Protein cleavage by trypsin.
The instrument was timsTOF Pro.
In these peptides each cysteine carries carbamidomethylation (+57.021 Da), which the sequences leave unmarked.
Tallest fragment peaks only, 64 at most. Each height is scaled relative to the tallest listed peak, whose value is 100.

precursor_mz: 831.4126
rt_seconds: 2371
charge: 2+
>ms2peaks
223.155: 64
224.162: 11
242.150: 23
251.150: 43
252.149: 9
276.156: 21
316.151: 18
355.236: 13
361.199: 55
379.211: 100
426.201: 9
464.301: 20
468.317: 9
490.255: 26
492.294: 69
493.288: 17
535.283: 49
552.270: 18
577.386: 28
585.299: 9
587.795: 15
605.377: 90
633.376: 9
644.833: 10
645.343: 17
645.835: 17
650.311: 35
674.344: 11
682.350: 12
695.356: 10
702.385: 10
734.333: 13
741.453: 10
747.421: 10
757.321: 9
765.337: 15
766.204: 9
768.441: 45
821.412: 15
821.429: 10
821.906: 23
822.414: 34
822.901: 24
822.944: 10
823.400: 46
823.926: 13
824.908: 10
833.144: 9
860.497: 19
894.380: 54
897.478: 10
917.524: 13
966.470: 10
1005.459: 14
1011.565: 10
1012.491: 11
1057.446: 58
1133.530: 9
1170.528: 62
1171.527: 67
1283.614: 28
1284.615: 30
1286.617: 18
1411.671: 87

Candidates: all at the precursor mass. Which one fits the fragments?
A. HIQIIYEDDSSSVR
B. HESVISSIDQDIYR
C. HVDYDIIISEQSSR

Candidate A, HIQIIYEDDSSSVR. The matched b and y ions number 14 for A, 0 for B and 0 for C.

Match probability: 0.99
Marked peaks:
mz,ion
223.155,a2
242.150,internal IQ
251.150,b2
355.236,internal IQI
361.199,b3-H2O
379.211,b3
464.301,a4
468.317,internal IQII
492.294,b4
535.283,y5
577.386,a5
605.377,b5
650.311,y6
765.337,y7
768.441,b6
822.901,precursor-NH3(2+)
823.400,precursor-NH3(2+)+i
894.380,y8
897.478,b7
1057.446,y9
1170.528,y10
1171.527,y10+i
1283.614,y11
1284.615,y11+i
1411.671,y12